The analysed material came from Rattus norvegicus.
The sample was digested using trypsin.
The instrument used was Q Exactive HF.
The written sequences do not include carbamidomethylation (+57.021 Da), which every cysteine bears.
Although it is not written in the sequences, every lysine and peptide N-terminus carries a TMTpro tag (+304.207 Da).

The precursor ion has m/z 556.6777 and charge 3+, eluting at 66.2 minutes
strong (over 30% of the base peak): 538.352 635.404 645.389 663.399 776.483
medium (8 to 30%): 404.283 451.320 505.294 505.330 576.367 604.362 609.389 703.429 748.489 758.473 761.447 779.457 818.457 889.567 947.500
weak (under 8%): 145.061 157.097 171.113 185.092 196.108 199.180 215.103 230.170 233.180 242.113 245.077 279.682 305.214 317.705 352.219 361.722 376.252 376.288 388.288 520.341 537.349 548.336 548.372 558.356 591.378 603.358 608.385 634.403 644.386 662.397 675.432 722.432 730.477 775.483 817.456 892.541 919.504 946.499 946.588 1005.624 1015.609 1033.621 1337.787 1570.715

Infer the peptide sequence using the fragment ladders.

Precursor (3+) at m/z 556.6777: neutral mass 1667.011 Da.

Here is the y series, read from the C-terminus and starting from water plus a proton (19.018):
y1 451.320: +432.302 = K(+304.21)
y2 538.352: +87.032 = S
y3 635.404: +97.052 = P
y4 722.432: +87.028 = S
y5 779.457: +57.025 = G
y6 892.541: +113.084 = L/I
y7 1005.624: +113.083 = L/I
Delta mass, final y ion to intact peptide (MH+): 662.39 = a stretch of undetermined residues

b ions: N-terminus first, starting mass one proton (1.007):
b1 404.283: +403.276 = V with the terminal +304.21
b2 505.330: +101.047 = T
b3 576.367: +71.037 = A
b4 663.399: +87.032 = S
b5 776.483: +113.084 = L/I
b6 889.567: +113.084 = L/I
b7 946.588: +57.021 = G
b8 1033.621: +87.033 = S
Difference between MH+ less water and the last b ion: 616.39 = a stretch of undetermined residues

With a calculated mass of 1667.011 Da, VTASLLGSPSK is the matched peptide. The masses do not tell L from I, so that choice is not read from the ladders.

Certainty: 99%
Peaks accounted for: 635.404 (y3), 663.399 (b4), 776.483 (b5), 538.352 (y2), 645.389 (b4-H2O), 758.473 (b5-H2O), 451.320 (y1), 576.367 (b3), 779.457 (y5), 404.283 (b1), 761.447 (y5-H2O), 889.567 (b6), 748.489 (a5), 505.330 (b2), 305.214 (tag ion), 157.097 (internal SP-CO), 946.588 (b7), 722.432 (y4), 185.092 (internal SP), 520.341 (y2-H2O), 171.113 (internal LG), 1033.621 (b8), 376.288 (a1), 145.061 (internal GS), 892.541 (y6), 1015.609 (b8-H2O), 242.113 (internal GSP), 558.356 (b3-H2O), 361.722 (y4++), 1005.624 (y7), 548.372 (a3)